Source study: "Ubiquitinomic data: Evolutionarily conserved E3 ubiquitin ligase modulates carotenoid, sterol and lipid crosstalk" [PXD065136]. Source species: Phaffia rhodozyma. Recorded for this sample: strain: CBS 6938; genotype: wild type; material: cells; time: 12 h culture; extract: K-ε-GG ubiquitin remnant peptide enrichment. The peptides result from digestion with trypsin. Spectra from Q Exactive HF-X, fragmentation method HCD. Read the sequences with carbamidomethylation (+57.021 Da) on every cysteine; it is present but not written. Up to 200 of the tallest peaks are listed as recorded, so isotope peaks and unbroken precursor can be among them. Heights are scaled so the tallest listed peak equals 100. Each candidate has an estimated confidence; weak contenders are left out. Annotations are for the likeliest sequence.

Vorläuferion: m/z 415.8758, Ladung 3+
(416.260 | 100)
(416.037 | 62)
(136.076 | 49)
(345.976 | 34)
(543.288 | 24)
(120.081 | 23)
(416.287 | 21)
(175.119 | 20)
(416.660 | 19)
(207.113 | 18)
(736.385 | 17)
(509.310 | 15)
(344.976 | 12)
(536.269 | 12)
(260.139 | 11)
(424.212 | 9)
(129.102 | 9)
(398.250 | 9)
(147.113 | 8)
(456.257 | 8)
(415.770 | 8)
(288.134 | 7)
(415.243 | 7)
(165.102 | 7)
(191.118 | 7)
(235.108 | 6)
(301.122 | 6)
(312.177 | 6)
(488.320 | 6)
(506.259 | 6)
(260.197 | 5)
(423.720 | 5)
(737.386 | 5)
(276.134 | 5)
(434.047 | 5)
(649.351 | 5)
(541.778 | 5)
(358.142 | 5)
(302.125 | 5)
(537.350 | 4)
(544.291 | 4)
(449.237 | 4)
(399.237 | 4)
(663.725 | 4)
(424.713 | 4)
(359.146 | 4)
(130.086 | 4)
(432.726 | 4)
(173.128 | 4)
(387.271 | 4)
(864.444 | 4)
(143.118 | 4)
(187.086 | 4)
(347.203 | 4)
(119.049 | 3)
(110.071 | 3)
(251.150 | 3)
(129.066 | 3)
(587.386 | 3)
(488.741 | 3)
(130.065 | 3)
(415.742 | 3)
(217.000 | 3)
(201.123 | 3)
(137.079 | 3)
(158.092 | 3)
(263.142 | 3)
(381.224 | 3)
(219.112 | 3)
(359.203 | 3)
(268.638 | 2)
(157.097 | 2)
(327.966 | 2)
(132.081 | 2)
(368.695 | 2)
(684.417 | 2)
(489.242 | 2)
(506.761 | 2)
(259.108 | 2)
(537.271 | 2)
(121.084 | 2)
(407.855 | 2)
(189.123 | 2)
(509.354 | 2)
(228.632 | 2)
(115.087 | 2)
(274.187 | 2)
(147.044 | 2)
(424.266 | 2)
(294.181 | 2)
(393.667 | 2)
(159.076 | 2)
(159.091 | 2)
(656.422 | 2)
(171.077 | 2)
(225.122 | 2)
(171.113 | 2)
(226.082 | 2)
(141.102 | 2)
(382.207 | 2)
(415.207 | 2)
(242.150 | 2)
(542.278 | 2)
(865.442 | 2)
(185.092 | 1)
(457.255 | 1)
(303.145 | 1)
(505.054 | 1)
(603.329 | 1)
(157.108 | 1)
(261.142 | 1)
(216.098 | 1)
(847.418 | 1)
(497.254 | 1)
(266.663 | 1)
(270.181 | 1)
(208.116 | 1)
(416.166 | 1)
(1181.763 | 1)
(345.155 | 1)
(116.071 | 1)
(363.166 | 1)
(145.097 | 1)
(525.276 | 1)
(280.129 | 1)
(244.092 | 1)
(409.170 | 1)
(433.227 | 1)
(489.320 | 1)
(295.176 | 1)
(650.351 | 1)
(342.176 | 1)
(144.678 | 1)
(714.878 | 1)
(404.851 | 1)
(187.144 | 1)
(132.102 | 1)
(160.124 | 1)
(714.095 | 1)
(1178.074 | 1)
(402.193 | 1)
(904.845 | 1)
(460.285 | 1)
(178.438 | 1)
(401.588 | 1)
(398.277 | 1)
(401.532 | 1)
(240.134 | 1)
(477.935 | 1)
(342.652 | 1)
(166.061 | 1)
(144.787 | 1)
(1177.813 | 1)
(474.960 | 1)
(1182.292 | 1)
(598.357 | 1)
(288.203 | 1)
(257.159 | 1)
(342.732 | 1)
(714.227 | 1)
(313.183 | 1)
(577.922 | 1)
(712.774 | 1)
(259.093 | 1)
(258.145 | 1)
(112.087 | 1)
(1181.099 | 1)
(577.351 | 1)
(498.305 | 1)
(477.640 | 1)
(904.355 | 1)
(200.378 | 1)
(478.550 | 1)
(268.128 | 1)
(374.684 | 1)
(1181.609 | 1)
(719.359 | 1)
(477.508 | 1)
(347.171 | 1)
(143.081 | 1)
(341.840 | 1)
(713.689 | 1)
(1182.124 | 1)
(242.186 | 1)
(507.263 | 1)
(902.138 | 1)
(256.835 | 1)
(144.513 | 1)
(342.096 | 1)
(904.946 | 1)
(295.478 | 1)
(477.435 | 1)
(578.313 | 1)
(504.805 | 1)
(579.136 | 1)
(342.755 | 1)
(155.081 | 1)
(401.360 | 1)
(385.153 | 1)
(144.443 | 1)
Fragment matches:
imm(Y) 136.076
imm(F) 120.081
y1+ 175.119
a2+ 207.113
y6+ 736.385
y4+ 536.269
y7-NH3++ 424.212
b2+ 235.108
y2+ 312.177
y8++ 506.259
y7-H2O++ 423.720
y6+ isotope 737.386
y5+ 649.351
y9++ 541.778
y3+ 449.237
y7-NH3++ isotope 424.713
y7++ 432.726
y7+ 864.444
imm(H) 110.071
imm(Y) isotope 137.079
y1-NH3+ 158.092
y4++ 268.638
y6++ 368.695
y8++ isotope 506.761
y4+ isotope 537.271
imm(F) isotope 121.084
y3++ 225.122
y9++ isotope 542.278
y7+ isotope 865.442
y1-H2O+ 157.108
y7-NH3+ 847.418
y8-H2O++ 497.254
a2+ isotope 208.116
int(FQS-H2O) 345.155
int(FQS) 363.166
y7++ isotope 433.227
y5+ isotope 650.351
y2+ isotope 313.183
imm(R-NH3) 112.087
y6-NH3+ 719.359
int(AFQ) 347.171
y8++ 2nd isotope 507.263
Sequence: YAFQSISHHR (99%)
Molecular formula: C56H80N18O15 | Calculated monoisotopic mass: 1244.6051 Da | Precursor mass error: +0.4 ppm | Bonds covered: 9 of 9 | Taxon: Phaffia rhodozyma | Residues the ladder does not order: none